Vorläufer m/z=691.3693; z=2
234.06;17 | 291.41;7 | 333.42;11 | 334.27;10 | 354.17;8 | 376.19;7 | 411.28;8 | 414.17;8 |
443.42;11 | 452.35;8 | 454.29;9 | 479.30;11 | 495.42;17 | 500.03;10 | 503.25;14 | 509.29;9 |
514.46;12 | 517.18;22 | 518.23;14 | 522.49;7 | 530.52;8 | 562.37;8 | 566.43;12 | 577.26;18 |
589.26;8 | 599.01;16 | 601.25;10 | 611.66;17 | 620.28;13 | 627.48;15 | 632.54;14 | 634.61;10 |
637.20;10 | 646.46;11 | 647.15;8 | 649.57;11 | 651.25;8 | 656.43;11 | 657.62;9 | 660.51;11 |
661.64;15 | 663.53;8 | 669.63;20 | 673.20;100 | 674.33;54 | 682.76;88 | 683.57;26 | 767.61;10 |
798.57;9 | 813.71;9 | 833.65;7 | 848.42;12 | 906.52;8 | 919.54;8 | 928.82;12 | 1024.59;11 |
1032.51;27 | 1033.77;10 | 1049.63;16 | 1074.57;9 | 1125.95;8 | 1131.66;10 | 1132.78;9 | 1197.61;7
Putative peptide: QELDEHIAIVSK (confident)
Molecular formula: C60H100N16O21
Monoisotopic mass: 1380.7249 Da
Precursor mass error: -0.6 ppm
Matched intensity: 22%
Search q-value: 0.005
Protein match: Probable helicase senataxin (Setx, A2AKX3)
Organism: Mus musculus
Marked peaks: 682.76 (p-H2O++), 1032.51 (b9-NH3), 517.18 (y5), 234.06 (y2), 1049.63 (b9), 627.48 (y11++), 767.61 (y7), 919.54 (b8-NH3), 354.17 (b3-NH3)

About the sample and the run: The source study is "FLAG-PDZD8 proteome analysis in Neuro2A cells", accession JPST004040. Sample source (organism): Mus musculus. Recorded for this sample: strain: Neuro2A; material: cells; extract: anti-FLAG immunoprecipitate, SDS-PAGE gel. Protease: trypsin. Spectra were acquired on LTQ Orbitrap. Low-resolution MS/MS; allow 0.5 m/z on fragment masses.